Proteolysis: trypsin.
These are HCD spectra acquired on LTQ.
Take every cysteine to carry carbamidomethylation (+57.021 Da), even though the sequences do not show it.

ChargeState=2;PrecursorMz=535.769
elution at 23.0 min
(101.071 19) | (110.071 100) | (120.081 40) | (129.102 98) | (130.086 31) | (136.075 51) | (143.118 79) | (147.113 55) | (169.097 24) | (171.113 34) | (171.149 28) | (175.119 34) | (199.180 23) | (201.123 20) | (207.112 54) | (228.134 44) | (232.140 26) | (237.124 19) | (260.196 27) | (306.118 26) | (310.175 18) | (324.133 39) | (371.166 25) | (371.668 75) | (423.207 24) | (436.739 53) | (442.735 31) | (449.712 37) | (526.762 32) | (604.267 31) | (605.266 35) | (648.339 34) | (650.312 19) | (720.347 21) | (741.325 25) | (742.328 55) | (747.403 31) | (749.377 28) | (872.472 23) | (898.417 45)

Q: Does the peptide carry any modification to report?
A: No, none.

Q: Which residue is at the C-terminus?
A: Lysine (K).

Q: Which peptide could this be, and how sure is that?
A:
1) EGHVMEQLK (99%)

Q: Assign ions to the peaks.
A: 110.07 = H immonium; 129.10 = y1-H2O; 147.11 = y1; 324.13 = b3; 648.34 = y5; 526.76 = precursor-H2O²⁺; 747.40 = y6; 130.09 = y1-NH3; 442.74 = y7²⁺; 260.20 = y2; 306.12 = b3-H2O; 101.07 = Q immonium

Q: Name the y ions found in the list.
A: y1, y2, y5, y6 and y7.

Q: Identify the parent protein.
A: MLP-like protein 328 (MLP328, Q9ZVF3), residues 88 to 96 (other genes whose proteins hold it: 10).

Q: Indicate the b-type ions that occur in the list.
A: b3.

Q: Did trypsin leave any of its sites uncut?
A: None.